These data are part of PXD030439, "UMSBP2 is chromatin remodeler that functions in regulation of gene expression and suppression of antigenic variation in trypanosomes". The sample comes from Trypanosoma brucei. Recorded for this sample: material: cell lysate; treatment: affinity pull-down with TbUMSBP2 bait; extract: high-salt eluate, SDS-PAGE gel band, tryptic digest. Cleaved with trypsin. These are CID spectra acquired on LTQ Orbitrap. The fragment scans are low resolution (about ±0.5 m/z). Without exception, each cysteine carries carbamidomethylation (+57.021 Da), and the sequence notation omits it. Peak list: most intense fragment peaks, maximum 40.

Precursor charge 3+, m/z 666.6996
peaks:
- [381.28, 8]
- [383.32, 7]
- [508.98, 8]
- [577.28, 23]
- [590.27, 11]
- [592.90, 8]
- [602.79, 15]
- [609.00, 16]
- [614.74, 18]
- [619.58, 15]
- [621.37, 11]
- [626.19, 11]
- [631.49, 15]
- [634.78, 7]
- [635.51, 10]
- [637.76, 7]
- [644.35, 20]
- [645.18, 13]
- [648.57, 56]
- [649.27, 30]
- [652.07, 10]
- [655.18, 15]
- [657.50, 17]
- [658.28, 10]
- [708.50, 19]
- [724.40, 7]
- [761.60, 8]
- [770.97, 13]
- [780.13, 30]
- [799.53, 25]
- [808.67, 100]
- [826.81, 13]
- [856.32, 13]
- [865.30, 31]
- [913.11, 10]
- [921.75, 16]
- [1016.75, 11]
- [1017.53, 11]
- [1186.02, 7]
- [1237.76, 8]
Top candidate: GVIIGE(+14.02)ENRPGTPIYNVR 80%; else GVIIGEE(+14.02)NRPGTPIYNVR 5%
The site of the modification is ambiguous.
Observed mass: 1997.077 Da
Annotated peaks (first sequence):
381.28 y6(2+)
383.32 b4
508.98 y9(2+)
577.28 y15(3+)
614.74 y16(3+)
619.58 b12(2+)
634.78 y11-H2O(2+)
644.35 y11(2+)
708.50 y12(2+)
724.40 b14(2+)
761.60 y6
770.97 y13-H2O(2+)
780.13 y13(2+)
799.53 y14-H2O(2+)
808.67 y14(2+)
865.30 y15(2+)
921.75 y16(2+)
1016.75 y9
1237.76 b12